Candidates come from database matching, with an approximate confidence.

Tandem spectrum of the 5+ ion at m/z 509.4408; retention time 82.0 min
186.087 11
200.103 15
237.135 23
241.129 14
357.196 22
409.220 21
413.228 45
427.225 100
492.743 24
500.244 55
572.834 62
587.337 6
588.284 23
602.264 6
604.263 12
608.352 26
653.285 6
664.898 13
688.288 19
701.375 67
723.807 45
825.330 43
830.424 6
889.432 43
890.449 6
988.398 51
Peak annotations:
m/z 409.22: y3+ +FSR
m/z 653.29: y5+ +ED
m/z 825.33: y7+ +GD
m/z 988.40: y8+ +Y
m/z 602.26: y10++ +SK
m/z 688.29: y12++ +GD
m/z 723.81: y13++ +A
m/z 237.14: b2+ +VH
m/z 427.23: b8++
m/z 492.74: b9++ +M
Sequences that fit:
* VHTLHAGHMIAGDSKYGDEDFSR (90%)
Modified residues: none
Calculated mass: 2542.1659 Da
Intensity explained: 44%
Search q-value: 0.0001
Protein match: Pseudouridine synthase (rluC, A0A140FW35)
Location: 249-271
Species: Pseudomonas putida
Neutral mass: 2542.168 Da

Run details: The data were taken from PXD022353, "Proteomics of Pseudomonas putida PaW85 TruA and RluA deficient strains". The sample originates from Pseudomonas putida KT2440. Conditions of this sample: strain: PaW85 (KT2440 isogenic); material: whole cells; genotype: truA deletion; medium: M9 glucose + casamino acids; time: mid-log phase. Peptides were produced with trypsin as the protease. Recorded on LTQ Orbitrap XL.